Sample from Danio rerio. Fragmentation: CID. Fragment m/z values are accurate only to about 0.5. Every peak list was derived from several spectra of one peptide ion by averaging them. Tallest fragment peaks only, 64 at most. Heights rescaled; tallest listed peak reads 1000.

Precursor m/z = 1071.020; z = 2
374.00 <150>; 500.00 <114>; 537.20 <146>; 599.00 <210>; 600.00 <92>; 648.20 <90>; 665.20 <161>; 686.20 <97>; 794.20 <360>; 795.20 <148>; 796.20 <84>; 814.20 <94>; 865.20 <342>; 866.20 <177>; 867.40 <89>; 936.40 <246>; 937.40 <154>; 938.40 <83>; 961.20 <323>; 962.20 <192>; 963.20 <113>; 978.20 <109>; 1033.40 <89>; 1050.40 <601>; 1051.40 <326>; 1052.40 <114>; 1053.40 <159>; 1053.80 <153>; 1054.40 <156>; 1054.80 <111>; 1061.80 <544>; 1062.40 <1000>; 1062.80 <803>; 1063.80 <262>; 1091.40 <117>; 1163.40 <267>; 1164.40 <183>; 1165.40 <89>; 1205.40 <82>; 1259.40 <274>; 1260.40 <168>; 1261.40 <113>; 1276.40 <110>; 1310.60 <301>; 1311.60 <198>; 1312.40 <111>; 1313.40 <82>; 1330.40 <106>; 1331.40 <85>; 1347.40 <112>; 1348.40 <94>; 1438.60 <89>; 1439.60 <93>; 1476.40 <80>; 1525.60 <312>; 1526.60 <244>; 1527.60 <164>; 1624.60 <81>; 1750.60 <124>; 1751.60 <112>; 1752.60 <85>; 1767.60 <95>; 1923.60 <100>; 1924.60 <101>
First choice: QMEQVSQFLNAAEQYGVAK [99%]
Formula: C93H145N25O31S
Monoisotopic mass: 2140.0259 Da
Matched intensity: 75%
Bond coverage: 13 of 18
Order not shown by the fragments: Q1-Q4, G16-V17, A18-K19
Peak labels:
mz,ion
374.00,y4
537.20,y5
665.20,y6
794.20,y7
865.20,y8
936.40,y9
1050.40,y10
1163.40,y11
1310.60,y12
1438.60,y13
1525.60,y14
1624.60,y15
978.20,b8
1091.40,b9
1205.40,b10
1276.40,b11
1347.40,b12
1476.40,b13
1767.60,b15
1923.60,b17
648.20,y6-NH3
1033.40,y10-NH3
500.00,b4-NH3
599.00,b5-NH3
686.20,b6-NH3
814.20,b7-NH3
961.20,b8-NH3
1259.40,b11-NH3
1330.40,b12-NH3
1750.60,b15-NH3
1061.80,parent-H2O^2
1062.80,parent-NH3^2
600.00,b5-NH3 iso1
795.20,y7 iso1
866.20,y8 iso1
937.40,y9 iso1
962.20,b8-NH3 iso1
1051.40,y10 iso1
1164.40,y11 iso1
1260.40,b11-NH3 iso1
1311.60,y12 iso1
1331.40,b12-NH3 iso1
1348.40,b12 iso1
1439.60,y13 iso1
1526.60,y14 iso1
1751.60,b15-NH3 iso1
1924.60,b17 iso1